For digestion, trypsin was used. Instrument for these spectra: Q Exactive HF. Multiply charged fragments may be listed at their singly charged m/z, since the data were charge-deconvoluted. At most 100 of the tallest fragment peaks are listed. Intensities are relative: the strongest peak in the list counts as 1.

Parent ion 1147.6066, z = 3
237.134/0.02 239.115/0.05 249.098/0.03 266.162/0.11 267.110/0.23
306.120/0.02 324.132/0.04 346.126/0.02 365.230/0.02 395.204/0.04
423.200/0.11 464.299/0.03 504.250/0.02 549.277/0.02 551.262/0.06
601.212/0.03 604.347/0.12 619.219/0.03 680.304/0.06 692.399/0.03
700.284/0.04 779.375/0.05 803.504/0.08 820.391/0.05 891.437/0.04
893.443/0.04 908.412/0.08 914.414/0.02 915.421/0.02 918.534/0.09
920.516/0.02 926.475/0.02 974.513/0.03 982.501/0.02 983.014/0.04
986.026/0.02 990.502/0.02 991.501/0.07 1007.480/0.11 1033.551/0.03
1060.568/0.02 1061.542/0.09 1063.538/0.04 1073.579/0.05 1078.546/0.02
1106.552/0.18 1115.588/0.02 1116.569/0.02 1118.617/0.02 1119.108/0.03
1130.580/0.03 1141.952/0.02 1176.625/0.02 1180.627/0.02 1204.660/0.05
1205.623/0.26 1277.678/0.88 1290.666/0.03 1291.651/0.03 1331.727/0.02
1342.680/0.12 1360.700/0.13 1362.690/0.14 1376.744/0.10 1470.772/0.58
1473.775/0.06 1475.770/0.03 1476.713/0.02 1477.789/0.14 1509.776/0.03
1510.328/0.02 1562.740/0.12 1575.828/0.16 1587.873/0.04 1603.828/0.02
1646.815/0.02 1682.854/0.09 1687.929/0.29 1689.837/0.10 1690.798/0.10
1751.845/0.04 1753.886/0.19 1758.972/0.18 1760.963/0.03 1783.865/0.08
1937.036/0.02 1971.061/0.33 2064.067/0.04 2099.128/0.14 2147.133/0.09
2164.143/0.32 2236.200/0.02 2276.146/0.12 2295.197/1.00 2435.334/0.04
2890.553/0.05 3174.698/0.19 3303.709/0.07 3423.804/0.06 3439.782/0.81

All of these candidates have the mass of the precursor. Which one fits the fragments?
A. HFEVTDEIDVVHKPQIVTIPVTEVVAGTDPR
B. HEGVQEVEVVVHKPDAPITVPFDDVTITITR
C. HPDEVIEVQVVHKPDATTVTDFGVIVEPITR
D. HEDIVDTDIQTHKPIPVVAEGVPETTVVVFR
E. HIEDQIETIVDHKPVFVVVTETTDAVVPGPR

B
The matched b and y ions number 2 for A, 36 for B, 4 for C, 6 for D and 2 for E.

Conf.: almost certain, 99%
Peak annotations:
237.134	int(VH)
239.115	a2
249.098	b2-H2O
266.162	int(HK)
267.110	b2
306.120	b3-H2O
324.132	b3
365.230	int(VHK)
395.204	a4
423.200	b4
464.299	int(VVHK)
504.250	b9++
551.262	b5
680.304	b6
779.375	b7
803.504	y7
908.412	b8
918.534	y8
982.501	b18++
986.026	y18++
1007.480	b9
1033.551	y9
1073.579	b20-H2O++
1106.552	b10
1118.617	y20++
1141.952	parent-NH3+++
1180.627	y10
1205.623	b11
1277.678	y11
1331.727	y24++
1342.680	b12
1360.700	b25-NH3++
1376.744	y12
1470.772	b13
1477.789	y13
1587.873	y29++
1682.854	b15
1687.929	y15
1753.886	b16
1758.972	y16
1971.061	y18
2099.128	y19
2147.133	b20-NH3
2164.143	b20
2236.200	y20
2890.553	y26
3174.698	y29
3303.709	y30